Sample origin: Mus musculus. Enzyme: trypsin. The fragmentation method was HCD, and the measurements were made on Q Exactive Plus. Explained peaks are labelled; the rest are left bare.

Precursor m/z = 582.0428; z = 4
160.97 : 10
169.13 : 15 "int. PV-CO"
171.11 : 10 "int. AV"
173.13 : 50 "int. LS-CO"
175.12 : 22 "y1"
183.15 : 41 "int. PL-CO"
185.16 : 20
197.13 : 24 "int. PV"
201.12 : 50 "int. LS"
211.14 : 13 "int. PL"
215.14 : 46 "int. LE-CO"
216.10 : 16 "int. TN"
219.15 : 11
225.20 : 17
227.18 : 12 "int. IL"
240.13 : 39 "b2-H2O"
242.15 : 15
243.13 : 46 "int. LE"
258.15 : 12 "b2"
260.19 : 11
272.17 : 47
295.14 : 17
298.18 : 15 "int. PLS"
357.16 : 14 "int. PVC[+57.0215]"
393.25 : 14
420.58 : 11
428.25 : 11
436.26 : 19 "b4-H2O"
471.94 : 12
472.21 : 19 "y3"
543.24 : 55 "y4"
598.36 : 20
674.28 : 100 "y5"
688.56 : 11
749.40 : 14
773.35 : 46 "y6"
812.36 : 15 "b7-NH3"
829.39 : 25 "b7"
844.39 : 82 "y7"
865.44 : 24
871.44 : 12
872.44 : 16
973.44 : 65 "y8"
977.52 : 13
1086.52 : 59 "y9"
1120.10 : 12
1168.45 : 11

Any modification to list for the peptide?
Yes. Modification(s): carbamidomethylation on C5 and carbamidomethylation on C19.

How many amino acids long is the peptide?
A total of 20 residues.

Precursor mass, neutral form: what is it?
The neutral mass is 2324.142 Da, from (m/z − 1.00728) × 4.

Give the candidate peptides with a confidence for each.
1. EKPVC[+57.0215]TNPLSILEAVMAHC[+57.0215]R	99%

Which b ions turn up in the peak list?
b2 and b7.

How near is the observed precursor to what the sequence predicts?
Theoretical m/z = 582.0433, thus error = -0.8 ppm.